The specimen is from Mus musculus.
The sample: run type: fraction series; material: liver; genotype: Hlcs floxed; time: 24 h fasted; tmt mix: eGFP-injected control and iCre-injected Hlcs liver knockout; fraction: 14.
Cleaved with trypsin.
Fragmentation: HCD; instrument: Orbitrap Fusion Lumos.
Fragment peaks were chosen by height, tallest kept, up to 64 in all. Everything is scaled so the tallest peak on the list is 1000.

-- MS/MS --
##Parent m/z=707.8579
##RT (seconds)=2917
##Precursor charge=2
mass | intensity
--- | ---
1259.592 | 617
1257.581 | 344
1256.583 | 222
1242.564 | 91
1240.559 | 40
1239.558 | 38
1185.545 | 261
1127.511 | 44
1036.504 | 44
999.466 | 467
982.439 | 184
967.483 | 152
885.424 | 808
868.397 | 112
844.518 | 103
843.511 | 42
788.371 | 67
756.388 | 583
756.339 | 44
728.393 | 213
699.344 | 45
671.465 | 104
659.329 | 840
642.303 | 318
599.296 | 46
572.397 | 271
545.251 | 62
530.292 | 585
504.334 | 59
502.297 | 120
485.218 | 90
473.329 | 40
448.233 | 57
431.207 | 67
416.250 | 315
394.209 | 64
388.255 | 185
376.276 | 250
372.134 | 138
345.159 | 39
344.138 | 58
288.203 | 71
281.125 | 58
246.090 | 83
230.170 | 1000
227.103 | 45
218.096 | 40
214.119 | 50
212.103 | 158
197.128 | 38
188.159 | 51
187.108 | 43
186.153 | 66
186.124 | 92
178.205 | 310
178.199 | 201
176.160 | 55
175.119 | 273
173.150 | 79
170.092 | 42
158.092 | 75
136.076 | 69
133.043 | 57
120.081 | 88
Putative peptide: (+229.16)-WNPEPNC(+57.02)IR (prob. 0.99)
Mods: a TMT 6/10/11-plex tag on the N-terminus and carbamidomethylation on C7
Error: -1.0 ppm
Matched intensity: 63%
Bonds covered: 7 of 8
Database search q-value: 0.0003
Neutral mass: 1413.701 Da
Order taken from the database: P5-N6
Ion assignments: 133.043 imm(C(cam)); 158.092 y1-NH3; 175.119 y1; 212.103 internal NP; 227.103 internal PE; 230.170 intact tag; 288.203 y2; 372.134 internal PNC(+57.02); 388.255 a1; 416.250 b1; 431.207 y3-NH3; 448.233 y3; 485.218 internal PNC(+57.02)I; 502.297 a2; 530.292 b2; 545.251 y4-NH3; 642.303 y5-NH3; 659.329 y5; 699.344 p-NH3 2+; 728.393 a4; 756.388 b4; 788.371 y6; 868.397 y7-NH3; 885.424 y7; 967.483 b6; 982.439 y8-NH3; 999.466 y8; 1127.511 b7